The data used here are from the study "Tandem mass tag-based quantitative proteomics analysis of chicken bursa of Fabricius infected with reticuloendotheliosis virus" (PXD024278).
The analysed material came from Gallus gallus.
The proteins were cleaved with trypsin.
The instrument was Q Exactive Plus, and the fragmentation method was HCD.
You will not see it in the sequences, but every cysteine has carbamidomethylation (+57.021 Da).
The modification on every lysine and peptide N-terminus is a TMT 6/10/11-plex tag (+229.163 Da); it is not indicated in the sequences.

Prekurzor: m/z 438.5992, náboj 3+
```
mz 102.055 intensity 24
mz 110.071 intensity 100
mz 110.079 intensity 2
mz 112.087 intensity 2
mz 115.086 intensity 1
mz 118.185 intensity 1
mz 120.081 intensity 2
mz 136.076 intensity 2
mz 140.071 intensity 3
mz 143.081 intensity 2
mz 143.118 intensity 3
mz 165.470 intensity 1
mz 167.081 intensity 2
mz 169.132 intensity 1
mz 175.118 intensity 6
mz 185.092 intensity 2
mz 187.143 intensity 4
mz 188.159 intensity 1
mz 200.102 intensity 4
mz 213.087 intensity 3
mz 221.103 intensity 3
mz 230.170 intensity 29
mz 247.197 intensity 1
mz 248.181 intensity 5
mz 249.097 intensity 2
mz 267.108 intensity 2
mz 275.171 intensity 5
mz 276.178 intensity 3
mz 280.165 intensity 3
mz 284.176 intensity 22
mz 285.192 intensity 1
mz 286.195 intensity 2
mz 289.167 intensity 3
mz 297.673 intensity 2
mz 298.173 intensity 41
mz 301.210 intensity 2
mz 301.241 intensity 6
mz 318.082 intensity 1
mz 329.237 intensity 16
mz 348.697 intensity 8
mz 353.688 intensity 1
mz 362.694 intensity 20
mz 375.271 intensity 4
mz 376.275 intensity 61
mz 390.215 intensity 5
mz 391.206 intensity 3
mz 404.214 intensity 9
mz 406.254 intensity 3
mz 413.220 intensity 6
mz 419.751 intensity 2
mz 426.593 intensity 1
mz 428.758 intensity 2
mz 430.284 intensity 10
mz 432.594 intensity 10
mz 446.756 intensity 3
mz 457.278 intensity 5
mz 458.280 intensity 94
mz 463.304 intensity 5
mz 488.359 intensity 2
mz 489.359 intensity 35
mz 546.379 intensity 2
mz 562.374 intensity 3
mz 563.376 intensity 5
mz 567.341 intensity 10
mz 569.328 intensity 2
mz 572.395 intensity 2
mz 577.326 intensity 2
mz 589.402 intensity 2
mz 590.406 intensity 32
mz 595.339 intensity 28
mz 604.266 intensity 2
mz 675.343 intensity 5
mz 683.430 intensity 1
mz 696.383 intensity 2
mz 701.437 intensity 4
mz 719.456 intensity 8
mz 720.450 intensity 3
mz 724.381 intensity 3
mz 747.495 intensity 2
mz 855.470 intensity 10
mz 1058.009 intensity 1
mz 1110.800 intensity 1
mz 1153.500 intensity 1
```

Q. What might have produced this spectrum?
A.
1. VEHETLK - 0.99

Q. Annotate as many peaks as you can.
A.
102.055: immonium E
110.071: immonium H
230.170: cleaved tag
249.097: int. EH-H2O
267.108: int. EH
289.167: b3-H2O 2+
298.173: b3 2+
301.241: a1
329.237: b1
353.688: b4-H2O 2+
362.694: b4 2+
376.275: y1
404.214: b5-H2O 2+
413.220: b5 2+
419.751: y5-H2O 2+
428.758: y5 2+
430.284: a2
432.594: parent-H2O 3+
458.280: b2
489.359: y2
567.341: a3
572.395: y3-H2O
577.326: b3-H2O
590.406: y3
595.339: b3
696.383: a4
701.437: y4-H2O
724.381: b4

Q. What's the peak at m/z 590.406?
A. Identity of m/z 590.406: y3 - the last 3 residues (TLK), charge 1+.